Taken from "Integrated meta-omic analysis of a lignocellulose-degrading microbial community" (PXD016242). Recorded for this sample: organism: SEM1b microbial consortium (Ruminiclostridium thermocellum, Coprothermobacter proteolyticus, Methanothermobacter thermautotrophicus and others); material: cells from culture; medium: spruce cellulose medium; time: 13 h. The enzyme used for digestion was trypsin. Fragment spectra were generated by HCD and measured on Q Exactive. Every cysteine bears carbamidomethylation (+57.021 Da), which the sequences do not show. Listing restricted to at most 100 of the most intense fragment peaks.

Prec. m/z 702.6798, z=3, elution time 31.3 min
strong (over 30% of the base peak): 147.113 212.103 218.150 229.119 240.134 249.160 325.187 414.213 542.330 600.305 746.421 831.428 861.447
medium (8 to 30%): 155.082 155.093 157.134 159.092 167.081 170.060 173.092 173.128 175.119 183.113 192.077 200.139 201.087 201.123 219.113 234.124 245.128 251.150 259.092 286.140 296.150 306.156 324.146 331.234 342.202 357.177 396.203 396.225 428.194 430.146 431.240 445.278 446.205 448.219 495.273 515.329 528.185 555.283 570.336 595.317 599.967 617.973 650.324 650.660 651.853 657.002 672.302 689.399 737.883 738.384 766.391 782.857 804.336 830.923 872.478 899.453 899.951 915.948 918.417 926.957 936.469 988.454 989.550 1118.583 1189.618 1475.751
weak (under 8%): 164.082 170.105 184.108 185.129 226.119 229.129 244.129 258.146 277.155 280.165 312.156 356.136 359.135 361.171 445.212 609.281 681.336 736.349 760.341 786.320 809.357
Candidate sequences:
  YLHW[+31.9898]GDLAEKDGFPNIAK | 0.65
Neutral mass: 2105.018 Da
Matched peaks: y1 = 147.11, immonium W = 159.09, y2-H2O = 200.14, y2-NH3 = 201.12, y2 = 218.15, a2 = 249.16, b2 = 277.16, int(GDL) = 286.14, int(PNI) = 325.19, y3 = 331.23, int(GDLA) = 357.18, b3-H2O = 396.20, int(PNIA) = 396.23, b3 = 414.21, y4 = 445.28, int(KDGF) = 448.22, y9++ = 495.27, int(HW[+31.9898]GD) = 528.19, y5 = 542.33, y11++ = 595.32, y12++ = 651.85, b11-NH3++ = 672.30, y6 = 689.40, y14++ = 737.88, y14++ M+1 = 738.38, y7 = 746.42, b13++ = 782.86, b6-H2O = 786.32, b6 = 804.34, y8 = 861.45, b8 = 988.45, y9 = 989.55, y10 = 1118.58, y11 = 1189.62